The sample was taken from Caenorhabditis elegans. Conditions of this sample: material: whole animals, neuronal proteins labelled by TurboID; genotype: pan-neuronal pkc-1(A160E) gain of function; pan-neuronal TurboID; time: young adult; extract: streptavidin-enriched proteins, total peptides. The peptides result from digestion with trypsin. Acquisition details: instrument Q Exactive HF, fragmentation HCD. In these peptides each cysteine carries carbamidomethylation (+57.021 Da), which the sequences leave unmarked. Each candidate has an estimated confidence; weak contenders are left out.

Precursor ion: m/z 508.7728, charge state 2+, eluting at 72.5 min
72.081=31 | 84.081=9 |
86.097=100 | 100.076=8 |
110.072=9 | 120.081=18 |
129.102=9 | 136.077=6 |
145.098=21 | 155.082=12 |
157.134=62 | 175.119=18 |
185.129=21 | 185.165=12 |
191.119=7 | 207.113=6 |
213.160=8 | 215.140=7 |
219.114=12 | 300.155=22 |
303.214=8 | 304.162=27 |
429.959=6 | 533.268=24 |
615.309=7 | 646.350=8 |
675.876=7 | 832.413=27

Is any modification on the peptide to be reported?
No modification to report.

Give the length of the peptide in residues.
Residues: 10.

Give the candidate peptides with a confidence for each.
ALDAITEGAR
P(correct): 0.99

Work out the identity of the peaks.
imm. L/I = 86.097, a2+ = 157.134, y1+ = 175.119, b2+ = 185.129, int(IT) = 215.140, b3+ = 300.155, y5+ = 533.268, y6+ = 646.350, y8+ = 832.413